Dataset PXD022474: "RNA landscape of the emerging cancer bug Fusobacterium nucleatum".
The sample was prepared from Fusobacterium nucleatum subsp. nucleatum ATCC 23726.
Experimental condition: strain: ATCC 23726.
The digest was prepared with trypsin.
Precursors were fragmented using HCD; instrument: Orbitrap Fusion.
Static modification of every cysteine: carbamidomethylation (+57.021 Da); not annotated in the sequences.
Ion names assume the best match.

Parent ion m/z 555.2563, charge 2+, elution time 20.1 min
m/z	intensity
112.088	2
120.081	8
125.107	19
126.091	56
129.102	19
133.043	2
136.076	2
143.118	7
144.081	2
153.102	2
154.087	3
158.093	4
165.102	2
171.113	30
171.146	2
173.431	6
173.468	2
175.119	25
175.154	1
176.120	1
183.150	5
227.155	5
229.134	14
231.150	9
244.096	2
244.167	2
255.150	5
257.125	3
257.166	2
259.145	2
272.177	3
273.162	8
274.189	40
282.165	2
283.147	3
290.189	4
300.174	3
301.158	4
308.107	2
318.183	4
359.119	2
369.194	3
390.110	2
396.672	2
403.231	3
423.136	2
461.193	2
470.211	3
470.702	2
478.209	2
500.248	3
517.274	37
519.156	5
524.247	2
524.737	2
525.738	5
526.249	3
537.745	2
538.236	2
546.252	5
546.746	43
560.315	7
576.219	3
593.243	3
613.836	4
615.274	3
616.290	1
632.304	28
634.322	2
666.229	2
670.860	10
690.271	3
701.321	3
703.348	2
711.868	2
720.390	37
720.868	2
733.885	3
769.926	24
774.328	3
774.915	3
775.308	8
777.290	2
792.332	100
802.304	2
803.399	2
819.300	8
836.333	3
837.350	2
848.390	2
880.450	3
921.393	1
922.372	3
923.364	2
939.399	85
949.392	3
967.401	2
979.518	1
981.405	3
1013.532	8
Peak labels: 112.088 is imm(R-NH3), 120.081 is imm(F), 133.043 is imm(C(cam)), 143.118 is a1, 158.093 is y1-NH3, 171.113 is b1, 175.119 is y1, 244.096 is internal NE, 257.166 is y2-NH3, 259.145 is y4(2+), 274.189 is y2, 290.189 is a2, 300.174 is b2-H2O, 301.158 is b2-NH3, 308.107 is internal FC, 318.183 is b2, 359.119 is internal DNE, 390.110 is internal CDN, 396.672 is y6(2+), 403.231 is y3, 423.136 is internal FCD, 461.193 is b3-NH3, 470.211 is y7(2+), 478.209 is b3, 500.248 is y4-NH3, 517.274 is y4, 519.156 is internal CDNE, 546.252 is precursor-H2O(2+), 546.746 is precursor-NH3(2+), 576.219 is b4-NH3, 593.243 is b4, 615.274 is y5-NH3, 632.304 is y5, 774.328 is y6-H2O, 775.308 is y6-NH3, 792.332 is y6, 819.300 is b6-NH3, 836.333 is b6, 921.393 is y7-H2O, 922.372 is y7-NH3, 939.399 is y7
Top hit: [Acetyl]-KFCDNEVR - fairly high, 90%
Formula: C46H72N14O16S | Mass error: +0.8 ppm | Bond coverage: 7 of 7 | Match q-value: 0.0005 | Protein: Acyl-CoA dehydrogenase, C-terminal domain protein (acdA, D5REL3) | Order not fixed by the main ion series: none